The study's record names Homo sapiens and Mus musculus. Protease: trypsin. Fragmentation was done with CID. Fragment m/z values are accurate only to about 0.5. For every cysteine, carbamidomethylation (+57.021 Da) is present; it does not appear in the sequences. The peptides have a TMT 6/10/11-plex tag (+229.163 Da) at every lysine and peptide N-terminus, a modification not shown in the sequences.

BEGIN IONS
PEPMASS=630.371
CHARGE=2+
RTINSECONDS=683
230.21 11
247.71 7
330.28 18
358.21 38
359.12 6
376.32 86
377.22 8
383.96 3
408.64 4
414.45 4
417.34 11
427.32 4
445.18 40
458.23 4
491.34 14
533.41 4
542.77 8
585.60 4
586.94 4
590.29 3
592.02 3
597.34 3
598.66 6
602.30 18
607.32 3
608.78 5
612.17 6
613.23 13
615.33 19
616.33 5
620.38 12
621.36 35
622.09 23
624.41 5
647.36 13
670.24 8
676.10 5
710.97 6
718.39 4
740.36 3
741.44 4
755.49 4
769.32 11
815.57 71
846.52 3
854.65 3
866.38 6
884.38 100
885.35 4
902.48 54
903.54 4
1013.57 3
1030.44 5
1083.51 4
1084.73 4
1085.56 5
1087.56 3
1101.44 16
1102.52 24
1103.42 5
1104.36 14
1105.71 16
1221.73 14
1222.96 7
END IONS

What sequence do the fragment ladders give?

A precursor at m/z 630.371 with charge 2+ means a neutral mass of 1258.727 Da.

y series (read from the C-terminus; start 19.018, water plus a proton):
y1 376.32: +357.30 = K(+229.16)
y2 491.34: +115.02 = D
y3 590.29: +98.95 = V
y4 647.36: +57.07 = G
y5 718.39: +71.03 = A
y6 815.57: +97.18 = P
y7 902.48: +86.91 = S
What remains between the final y ion and the whole peptide (MH+)? 357.25 = Q with the terminal +229.16

Here is the b series, read from the N-terminus and starting from a proton (1.007):
b1 358.21: +357.20 = Q with the terminal +229.16
b2 445.18: +86.97 = S
b4 613.23: +168.05 = a gap (could be A + P, in either order)
b5 670.24: +57.01 = G
b6 769.32: +99.08 = V
b7 884.38: +115.06 = D
Difference between MH+ less water and the last b ion: 357.34 = K(+229.16)

Result: QSPAGVDK, 1258.729 Da (calculated).

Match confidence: 99%
Assignments:
330.28	a1
358.21	b1
376.32	y1
377.22	y1 iso1
417.34	a2
427.32	b2-H2O
445.18	b2
491.34	y2
590.29	y3
613.23	b4
621.36	prec-H2O 2+
647.36	y4
670.24	b5
718.39	y5
741.44	a6
769.32	b6
815.57	y6
866.38	b7-H2O
884.38	b7
885.35	b7 iso1
902.48	y7
903.54	y7 iso1